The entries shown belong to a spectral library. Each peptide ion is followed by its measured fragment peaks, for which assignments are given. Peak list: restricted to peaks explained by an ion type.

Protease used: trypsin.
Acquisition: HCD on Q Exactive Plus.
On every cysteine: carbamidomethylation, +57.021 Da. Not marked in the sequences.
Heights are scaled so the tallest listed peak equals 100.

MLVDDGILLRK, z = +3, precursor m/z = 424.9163
104.053	65 M immonium,
129.102	56 y1-H2O,
130.086	22 y1-NH3,
147.112	33 y1,
185.164	37 internal LV-CO,
213.159	9 internal LV,
217.136	100 a2,
245.131	22 b2,
350.245	18 y6²⁺,
407.759	21 y7²⁺,
416.297	18 y3,
465.272	36 y8²⁺,
514.803	10 y9²⁺,
529.380	38 y4,
699.484	28 y6,
814.511	24 y7,
911.527	9 y8-H2O,
929.536	42 y8
Confidence: 0.99